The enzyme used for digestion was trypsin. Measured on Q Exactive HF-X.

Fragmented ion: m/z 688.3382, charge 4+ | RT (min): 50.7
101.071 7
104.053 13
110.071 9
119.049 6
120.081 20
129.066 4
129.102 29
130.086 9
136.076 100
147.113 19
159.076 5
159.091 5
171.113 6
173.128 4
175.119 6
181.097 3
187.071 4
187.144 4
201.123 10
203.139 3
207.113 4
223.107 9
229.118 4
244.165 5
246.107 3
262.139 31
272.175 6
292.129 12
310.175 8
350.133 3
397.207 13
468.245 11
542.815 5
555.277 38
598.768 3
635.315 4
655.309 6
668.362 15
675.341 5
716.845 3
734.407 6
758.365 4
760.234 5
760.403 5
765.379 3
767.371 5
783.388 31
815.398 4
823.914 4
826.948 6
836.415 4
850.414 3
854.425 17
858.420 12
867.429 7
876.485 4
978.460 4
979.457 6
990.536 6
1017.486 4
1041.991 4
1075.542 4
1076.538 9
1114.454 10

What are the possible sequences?
GAYQNDEIKHIYTLSYADLSASYK (99%)

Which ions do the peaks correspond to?
a(2)	101.07
imm(H)	110.07
b(2)	129.07
y(1)-H2O	129.10
y(1)-NH3	130.09
imm(Y)	136.08
y(1)	147.11
int. SA	159.08
int. LS-CO	173.13
int. AD	187.07
int. LS	201.12
int. DL	229.12
int. SAS	246.11
b(3)	292.13
y(2)	310.18
int. YAD	350.13
y(3)	397.21
y(4)	468.25
y(5)	555.28
b(11)^2+	635.32
y(6)	668.36
b(12)^2+	716.85
b(13)-H2O^2+	758.37
y(7)-H2O	765.38
b(13)^2+	767.37
y(7)	783.39
b(14)-NH3^2+	815.40
b(14)^2+	823.91
y(8)-H2O	836.42
y(8)	854.43
b(15)-H2O^2+	858.42
b(15)^2+	867.43
y(9)	1017.49
b(18)^2+	1041.99

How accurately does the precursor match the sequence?
A theoretical m/z of 688.3382 puts the error at +0.1 ppm.

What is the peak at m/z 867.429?
The peak at m/z 867.429 is assigned to b(15)^2+, which represents the first 15 residues (GAYQNDEIKHIYTLS), charge 2+.

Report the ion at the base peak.
What appears at m/z 136.076 is imm(Y), namely the immonium ion of tyrosine.